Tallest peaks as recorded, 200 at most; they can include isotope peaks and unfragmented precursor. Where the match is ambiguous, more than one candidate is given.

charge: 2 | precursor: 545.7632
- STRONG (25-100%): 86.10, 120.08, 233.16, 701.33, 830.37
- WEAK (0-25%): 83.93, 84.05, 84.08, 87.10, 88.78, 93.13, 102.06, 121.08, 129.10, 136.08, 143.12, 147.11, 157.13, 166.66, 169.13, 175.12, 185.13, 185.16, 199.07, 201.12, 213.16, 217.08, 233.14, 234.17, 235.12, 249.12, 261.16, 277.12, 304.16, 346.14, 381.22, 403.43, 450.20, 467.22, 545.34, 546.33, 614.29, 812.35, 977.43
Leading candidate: LFESFYER
Confidence: almost certain, 99%
Molecular formula: C52H71N11O15; Calculated monoisotopic mass: 1089.5131 Da; Mass error: -1.2 ppm; Explained intensity: 91%; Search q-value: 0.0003; Neutral mass: 1089.512 Da; Order not fixed by the main ion series: none
What each peak is: 175.12 -> y1 | 304.16 -> y2 | 467.22 -> y3 | 614.29 -> y4 | 701.33 -> y5 | 830.37 -> y6 | 977.43 -> y7 | 261.16 -> b2 | 450.20 -> y3-NH3 | 812.35 -> y6-H2O | 233.16 -> a2 | 199.07 -> int. ES-H2O | 217.08 -> int. ES | 249.12 -> int. FE-CO | 277.12 -> int. FE | 84.05 -> immonium E-H2O | 86.10 -> immonium L/I | 102.06 -> immonium E | 120.08 -> immonium F | 136.08 -> immonium Y | 87.10 -> immonium L/I isotope | 121.08 -> immonium F isotope | 234.17 -> a2 isotope

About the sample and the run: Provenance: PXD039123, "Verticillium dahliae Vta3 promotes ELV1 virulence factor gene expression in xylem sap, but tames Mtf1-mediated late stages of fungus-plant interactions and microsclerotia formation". The sample was prepared from Verticillium dahliae JR2. Experimental condition: strain: JR2; material: mycelium; medium: potato dextrose medium; time: 5 days growth; extract: GFP-Trap pull-down eluate. Protease used: trypsin. For these measurements the instrument was Q Exactive HF. Fragment peaks have been charge-reduced to 1+ wherever their charge could be determined.